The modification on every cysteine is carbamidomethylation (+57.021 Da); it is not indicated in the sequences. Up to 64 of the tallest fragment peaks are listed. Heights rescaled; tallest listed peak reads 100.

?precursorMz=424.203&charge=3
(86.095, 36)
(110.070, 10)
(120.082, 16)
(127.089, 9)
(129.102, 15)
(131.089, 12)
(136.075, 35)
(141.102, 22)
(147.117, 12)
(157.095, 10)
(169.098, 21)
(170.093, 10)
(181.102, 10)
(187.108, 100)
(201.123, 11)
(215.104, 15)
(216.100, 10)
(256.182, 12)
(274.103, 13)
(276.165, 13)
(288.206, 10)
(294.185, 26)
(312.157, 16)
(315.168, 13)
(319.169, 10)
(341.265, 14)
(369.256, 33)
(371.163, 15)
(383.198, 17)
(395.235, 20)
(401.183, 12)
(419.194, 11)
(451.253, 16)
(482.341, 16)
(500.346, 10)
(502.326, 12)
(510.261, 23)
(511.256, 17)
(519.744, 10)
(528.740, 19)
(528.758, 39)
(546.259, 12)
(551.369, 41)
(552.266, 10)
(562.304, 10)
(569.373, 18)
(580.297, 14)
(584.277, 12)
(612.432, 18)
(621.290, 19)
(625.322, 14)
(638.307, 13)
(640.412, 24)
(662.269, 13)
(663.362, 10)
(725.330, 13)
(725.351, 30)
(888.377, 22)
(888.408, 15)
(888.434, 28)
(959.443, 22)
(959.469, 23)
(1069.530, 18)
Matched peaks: 294.185 is y2, 395.235 is y3, 510.261 is y4, 638.307 is y5, 725.351 is y6, 888.408 is y7, 959.443 is y8, 528.758 is y9++, 215.104 is b2, 312.157 is b3, 383.198 is b4, 546.259 is b5, 129.102 is y1-H2O, 621.290 is y5-NH3, 519.744 is y9-H2O++, 187.108 is a2, 419.194 is internal PAYS, 120.082 is imm(F), 136.075 is imm(Y)
Best hit: DVPAYSQDTFK
Confidence in the match: 99%
Calculated monoisotopic mass: 1269.5877 Da; Share of listed intensity explained: 39%; Bonds covered: 8 of 10; Taxon: Homo sapiens; Residues whose order the peaks leave open: D1-V2, F10-K11

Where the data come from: Sampled organism(s): Homo sapiens. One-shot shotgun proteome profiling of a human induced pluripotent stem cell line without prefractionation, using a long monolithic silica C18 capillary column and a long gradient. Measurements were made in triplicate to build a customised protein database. Conditions of this sample: strain: 201B7 induced pluripotent stem cell line (passage 32); material: cell lysate tryptic digest. Protein cleavage by trypsin. Note that the instrument was TripleTOF 5600.